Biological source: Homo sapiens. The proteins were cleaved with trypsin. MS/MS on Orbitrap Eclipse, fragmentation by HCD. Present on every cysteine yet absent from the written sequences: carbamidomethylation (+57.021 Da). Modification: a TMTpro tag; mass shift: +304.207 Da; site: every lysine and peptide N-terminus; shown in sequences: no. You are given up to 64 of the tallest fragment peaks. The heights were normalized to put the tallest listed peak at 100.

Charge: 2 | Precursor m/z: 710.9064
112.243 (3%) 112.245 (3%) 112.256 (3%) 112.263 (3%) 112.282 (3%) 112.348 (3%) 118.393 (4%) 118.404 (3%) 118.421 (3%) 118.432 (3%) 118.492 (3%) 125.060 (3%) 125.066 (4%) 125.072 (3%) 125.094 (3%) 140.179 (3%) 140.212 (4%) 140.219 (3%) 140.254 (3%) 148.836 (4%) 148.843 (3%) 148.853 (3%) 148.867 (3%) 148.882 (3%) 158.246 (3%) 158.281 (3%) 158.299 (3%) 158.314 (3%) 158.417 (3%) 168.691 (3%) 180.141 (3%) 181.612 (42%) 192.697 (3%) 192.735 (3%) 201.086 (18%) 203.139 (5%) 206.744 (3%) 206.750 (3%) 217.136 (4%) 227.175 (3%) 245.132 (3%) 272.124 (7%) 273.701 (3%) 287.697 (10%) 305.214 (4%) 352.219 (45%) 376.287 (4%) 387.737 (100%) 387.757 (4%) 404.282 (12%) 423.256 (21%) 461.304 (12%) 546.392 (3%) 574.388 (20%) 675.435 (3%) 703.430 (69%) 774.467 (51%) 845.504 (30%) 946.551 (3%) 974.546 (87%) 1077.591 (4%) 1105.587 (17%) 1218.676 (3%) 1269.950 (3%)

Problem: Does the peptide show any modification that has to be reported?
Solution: Negative.

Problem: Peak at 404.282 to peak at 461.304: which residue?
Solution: Here the gap is 57.022, a match for glycine (G) with its residue mass of 57.021.

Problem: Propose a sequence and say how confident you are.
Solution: VGIEAAEMLLA
Conf.: secure, 99%

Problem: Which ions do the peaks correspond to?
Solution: int. EA at 201.086; y2 at 203.139; int. ML-CO at 217.136; int. LL at 227.175; int. ML at 245.132; int. EAA at 272.124; cleaved tag at 305.214; a1 at 376.287; b1 at 404.282; b2 at 461.304; a3 at 546.392; b3 at 574.388; a4 at 675.435; b4 at 703.430; b5 at 774.467; b6 at 845.504; a7 at 946.551; b7 at 974.546; a8 at 1077.591; b8 at 1105.587; b9 at 1218.676

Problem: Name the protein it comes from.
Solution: RNA 3'-terminal phosphate cyclase (RTCA, O00442), residues 273 to 283.

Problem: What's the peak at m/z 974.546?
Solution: m/z 974.546 is identified as b7, representing the first 7 residues (VGIEAAE), charge 1+.

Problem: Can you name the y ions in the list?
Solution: y2.

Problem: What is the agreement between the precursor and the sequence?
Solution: The theoretical m/z is 710.9057, which gives an error of +1.0 ppm.